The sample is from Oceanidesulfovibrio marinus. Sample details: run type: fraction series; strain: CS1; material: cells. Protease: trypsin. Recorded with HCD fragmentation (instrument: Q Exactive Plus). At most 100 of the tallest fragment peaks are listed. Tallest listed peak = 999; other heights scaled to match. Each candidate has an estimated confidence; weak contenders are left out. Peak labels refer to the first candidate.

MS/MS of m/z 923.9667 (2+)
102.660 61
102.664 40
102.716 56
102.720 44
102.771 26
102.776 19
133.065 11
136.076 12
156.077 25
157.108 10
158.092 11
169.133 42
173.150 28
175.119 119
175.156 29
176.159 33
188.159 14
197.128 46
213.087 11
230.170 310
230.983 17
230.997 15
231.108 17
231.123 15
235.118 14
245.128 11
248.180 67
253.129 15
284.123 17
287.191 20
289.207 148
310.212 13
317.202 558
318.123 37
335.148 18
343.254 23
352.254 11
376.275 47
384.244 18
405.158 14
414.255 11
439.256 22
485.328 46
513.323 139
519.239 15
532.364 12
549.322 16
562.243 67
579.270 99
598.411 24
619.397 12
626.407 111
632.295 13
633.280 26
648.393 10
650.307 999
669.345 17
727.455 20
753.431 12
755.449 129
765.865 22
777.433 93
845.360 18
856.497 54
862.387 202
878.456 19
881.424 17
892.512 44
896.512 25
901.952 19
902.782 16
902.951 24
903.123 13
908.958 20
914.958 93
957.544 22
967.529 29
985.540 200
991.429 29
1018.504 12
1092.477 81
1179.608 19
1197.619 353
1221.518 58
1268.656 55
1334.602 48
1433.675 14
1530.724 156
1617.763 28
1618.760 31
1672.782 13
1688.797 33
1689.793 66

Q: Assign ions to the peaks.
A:
175.119 → y1+ +R
335.148 → y2+ +C[Carbamidomethyl]
579.270 → y4+ +PF
650.307 → y5+ +A
862.387 → y7+ +PD
991.429 → y8+ +E
1092.477 → y9+ +T
1221.518 → y10+ +E
1334.602 → y11+ +L
1433.675 → y12+ +V
1530.724 → y13+ +P
765.865 → y13++
317.202 → b1+ +[TMT6plex]-S
414.255 → b2+ +P
513.323 → b3+ +V
626.407 → b4+ +L
755.449 → b5+ +E
856.497 → b6+ +T
985.540 → b7+ +E
1197.619 → b9+ +PD
1268.656 → b10+ +A
157.108 → y1-H2O+
158.092 → y1-NH3+
318.123 → y2-NH3+
562.243 → y4-NH3+
633.280 → y5-NH3+
845.360 → y7-NH3+
967.529 → b7-H2O+
1179.608 → b9-H2O+
289.207 → a1+
485.328 → a3+
598.411 → a4+
727.455 → a5+
957.544 → a7+
914.958 → precursor-H2O++
169.133 → PV-CO internal
197.128 → PV internal
213.087 → PD internal
245.128 → PF internal
284.123 → PDA internal
310.212 → PVL internal
405.158 → PFC[Carbamidomethyl] internal
439.256 → PVLE internal
669.345 → PVLETE internal
230.170 → intact tag

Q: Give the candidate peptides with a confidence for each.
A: [TMT6plex]-SPVLETEPDAPFC[Carbamidomethyl]R
Chance of being right: 99%

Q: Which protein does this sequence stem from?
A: MinD/ParA family protein (DQK91_19180, A0A6P1ZBG2), residues 220 to 233.

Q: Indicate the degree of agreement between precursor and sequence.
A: m/z (calc) = 923.9640; error = +3.0 ppm.

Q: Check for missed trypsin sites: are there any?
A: No missed cleavages.